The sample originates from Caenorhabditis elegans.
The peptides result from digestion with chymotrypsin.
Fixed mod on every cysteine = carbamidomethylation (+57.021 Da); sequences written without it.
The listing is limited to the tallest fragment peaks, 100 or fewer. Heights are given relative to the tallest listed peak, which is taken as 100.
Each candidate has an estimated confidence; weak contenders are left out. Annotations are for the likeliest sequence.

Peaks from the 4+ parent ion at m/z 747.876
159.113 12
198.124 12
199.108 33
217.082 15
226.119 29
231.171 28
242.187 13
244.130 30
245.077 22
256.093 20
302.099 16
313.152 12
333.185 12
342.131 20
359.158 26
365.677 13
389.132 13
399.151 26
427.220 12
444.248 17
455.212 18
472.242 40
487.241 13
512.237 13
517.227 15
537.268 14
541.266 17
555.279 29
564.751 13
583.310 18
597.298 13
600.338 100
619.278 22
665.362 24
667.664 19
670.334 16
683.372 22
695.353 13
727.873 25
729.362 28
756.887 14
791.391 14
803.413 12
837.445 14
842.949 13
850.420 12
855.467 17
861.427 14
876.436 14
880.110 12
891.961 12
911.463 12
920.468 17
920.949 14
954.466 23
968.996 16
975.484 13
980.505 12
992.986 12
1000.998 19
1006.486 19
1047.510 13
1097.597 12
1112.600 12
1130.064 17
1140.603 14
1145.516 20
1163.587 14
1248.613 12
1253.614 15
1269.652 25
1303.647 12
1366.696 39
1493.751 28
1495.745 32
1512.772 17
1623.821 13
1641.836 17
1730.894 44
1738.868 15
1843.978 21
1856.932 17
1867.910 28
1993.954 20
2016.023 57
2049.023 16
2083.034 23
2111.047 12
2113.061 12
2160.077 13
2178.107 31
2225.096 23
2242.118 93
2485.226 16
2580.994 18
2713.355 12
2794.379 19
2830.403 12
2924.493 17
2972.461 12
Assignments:
m/z 226.119: b2-H2O
m/z 231.171: y2
m/z 244.130: b2
m/z 302.099: internal EGD
m/z 342.131: b3-NH3
m/z 359.158: b3
m/z 365.677: b6-NH3^2+
m/z 389.132: internal DEGS
m/z 399.151: internal PEGD
m/z 444.248: a4
m/z 455.212: b4-NH3
m/z 472.242: b4
m/z 487.241: b8^2+
m/z 512.237: internal PEGDL
m/z 564.751: b10-NH3^2+
m/z 583.310: b5-NH3
m/z 600.338: b5
m/z 683.372: b6-CH4SO
m/z 729.362: b6-H2O
m/z 837.445: y15^2+
m/z 876.436: y8
m/z 1145.516: b10
m/z 1730.894: y16
m/z 1843.978: y17
m/z 2016.023: y19
m/z 2113.061: b19
m/z 2178.107: b20-CH4SO
m/z 2225.096: b20-NH3
m/z 2242.118: b20
m/z 2485.226: b22
Candidates:
  KDDLKM[Oxidation]PEGDLGNTIREALEKDEGSVL [0.90]
Modified residues: oxidation on M6
Elemental formula: C125H210N34O48S
Calculated mass: 2987.4757 Da
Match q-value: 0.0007
From protein: Eukaryotic translation initiation factor 5A-1 (iff-1, P34563)
Species: Caenorhabditis elegans
Precursor neutral mass: 2987.475 Da
Order not fixed by the main ion series: K1-D2, M6-E8, G9-D10, N13-L19, K21-D22, E23-S25, V26-L27